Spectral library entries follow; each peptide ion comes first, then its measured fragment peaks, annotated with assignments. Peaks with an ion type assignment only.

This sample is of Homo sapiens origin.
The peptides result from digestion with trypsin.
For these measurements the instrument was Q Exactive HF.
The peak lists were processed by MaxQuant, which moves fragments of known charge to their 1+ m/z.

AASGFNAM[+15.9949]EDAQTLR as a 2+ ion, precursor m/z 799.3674
175.12/644 [y1] 212.10/445 [b3-H2O] 230.11/278 [b3] 269.12/320 [b4-H2O] 288.20/366 [y2] 292.13/395 [SGF internal] 389.25/454 [y3] 588.34/964 [y5]
703.37/569 [y6] 832.41/956 [y7] 915.45/999 [y8-CH4SO] 986.48/915 [y9-CH4SO] 1050.47/464 [y9] 1100.52/901 [y10-CH4SO] 1164.52/625 [y10]
Confidence: confident, 99%

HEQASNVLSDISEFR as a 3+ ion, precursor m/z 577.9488
173.13/186 [LS-CO internal] 175.12/340 [y1] 185.16/84 [VL-CO internal] 201.12/281 [LS internal] 213.16/79 [VL internal] 267.11/84 [b2] 305.16/94 [y2-NH3] 316.15/77 [LSD internal]
322.19/313 [y2] 377.16/126 [b3-H2O] 466.21/128 [b4] 538.26/395 [y4] 553.23/71 [b5] 649.27/226 [b6-H2O] 651.35/396 [y5] 667.27/855 [b6]
766.35/822 [b7] 853.40/999 [y7] 966.48/212 [b9]
Confidence: confident, 99%

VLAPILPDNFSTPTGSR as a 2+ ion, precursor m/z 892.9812
183.15/188 [PI-CO internal] 185.16/105 [a2] 211.14/317 [PI internal] 213.16/147 [b2] 282.18/87 [LAP internal] 324.23/124 [PIL internal] 494.33/70 [b5] 517.27/65 [y5]
589.77/64 [y11 2+] 646.31/49 [y12 2+] 705.35/56 [y7] 966.46/138 [y9] 1081.49/58 [y10] 1160.53/34 [y11-H2O] 1178.54/999 [y11] 1291.62/122 [y12]
Confidence: confident, 99%

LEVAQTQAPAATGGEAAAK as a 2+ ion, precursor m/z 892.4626
171.11/54 [VA internal] 200.10/87 [AQ internal] 212.10/45 [QT-H2O internal] 215.14/91 [a2] 230.11/69 [QT internal] 243.13/385 [b2] 283.14/43 [AQT-H2O internal] 299.17/74 [VAQ internal]
300.16/35 [EVA internal] 301.15/91 [AQT internal] 342.20/156 [b3] 360.22/63 [y4] 413.24/75 [b4] 472.24/55 [y11 2+] 603.31/92 [y7] 677.35/42 [y15-H2O 2+]
677.84/40 [y15-NH3 2+] 704.35/105 [y8] 775.39/118 [y9] 943.48/999 [y11] 1014.52/318 [y12] 1125.54/104 [y13-NH3] 1142.57/71 [y13] 1243.65/164 [y14]
Confidence: confident, 99%

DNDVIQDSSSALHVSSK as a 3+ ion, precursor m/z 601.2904
147.11/174 [y1] 175.07/96 [SS internal] 185.16/192 [VI-CO internal] 187.11/205 [VS internal] 212.07/72 [b2-H2O] 213.05/92 [b2-NH3] 213.16/85 [VI internal] 215.10/150 [DV internal]
230.08/539 [b2] 234.14/130 [y2] 237.13/112 [HV internal] 242.15/194 [IQ internal] 244.09/248 [QD internal] 321.17/342 [y3] 327.09/107 [b3-H2O] 328.08/250 [b3-NH3]
345.10/999 [b3] 357.18/170 [IQD internal] 420.25/174 [y4] 427.15/100 [b4-NH3] 444.17/116 [b4] 557.31/392 [y5] 670.38/115 [y6] 741.42/296 [y7]
828.46/151 [y8] 915.49/146 [y9] 1002.52/408 [y10] 1117.54/423 [y11] 1227.58/782 [y12-H2O]
Confidence: confident, 99%